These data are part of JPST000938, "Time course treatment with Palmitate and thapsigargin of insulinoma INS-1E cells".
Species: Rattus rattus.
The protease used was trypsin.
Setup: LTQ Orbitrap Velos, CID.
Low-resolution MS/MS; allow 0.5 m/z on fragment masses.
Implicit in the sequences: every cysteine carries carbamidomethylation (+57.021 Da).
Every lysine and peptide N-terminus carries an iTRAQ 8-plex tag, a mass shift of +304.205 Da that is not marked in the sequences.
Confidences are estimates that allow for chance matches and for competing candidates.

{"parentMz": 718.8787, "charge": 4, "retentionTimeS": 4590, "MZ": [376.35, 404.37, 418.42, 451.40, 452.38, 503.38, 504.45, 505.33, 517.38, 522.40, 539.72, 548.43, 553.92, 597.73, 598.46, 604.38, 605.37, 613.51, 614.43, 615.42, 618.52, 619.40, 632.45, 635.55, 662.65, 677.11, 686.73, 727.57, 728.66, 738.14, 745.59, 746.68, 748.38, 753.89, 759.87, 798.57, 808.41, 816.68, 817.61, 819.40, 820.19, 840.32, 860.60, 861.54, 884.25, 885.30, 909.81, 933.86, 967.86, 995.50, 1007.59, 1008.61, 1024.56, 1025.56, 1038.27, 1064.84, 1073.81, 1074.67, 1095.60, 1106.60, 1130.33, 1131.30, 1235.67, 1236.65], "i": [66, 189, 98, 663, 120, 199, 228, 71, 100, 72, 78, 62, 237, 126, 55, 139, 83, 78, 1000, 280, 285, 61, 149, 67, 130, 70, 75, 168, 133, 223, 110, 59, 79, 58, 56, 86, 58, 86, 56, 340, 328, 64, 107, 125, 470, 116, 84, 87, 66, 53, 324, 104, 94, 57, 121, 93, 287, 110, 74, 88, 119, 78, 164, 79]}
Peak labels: 451.40 y1 +K; 614.43 y2 +Y; 727.57 y3 +L; 798.57 y4 +A; 738.14 y10 2+; 819.40 y11 2+ +Y; 884.25 y12 2+ +E; 933.86 y13 2+ +V; 404.37 b1 +V; 503.38 b2 +V; 632.45 b3 +E; 745.59 b4 +L; 860.60 b5 +D; 1007.59 b6 +M[+15.9949]; 504.45 b6 2+; 1106.60 b7 +V; 1235.67 b8 +E; 618.52 b8 2+; 909.81 b13 2+; 1038.27 b15 2+ +QE; 1073.81 b16 2+ +A; 1130.33 b17 2+ +L; 376.35 a1; 604.38 a3; 1064.84 y15 2+ or b16-H2O 2+; 452.38 y1 13C; 615.42 y2 13C; 746.68 b4 13C; 1008.61 b6 13C; 1236.65 b8 13C
Best match: VVELDM[+15.9949]VEYGSQFQEALYK
Probability: 0.99
Elemental formula: C116[13C]14H202N28[15N]2O40S
Theoretical neutral mass: 2871.4826 Da
Intensity explained: 67%
Backbone bonds with an ion: 14 of 18
Measured neutral mass: 2871.486 Da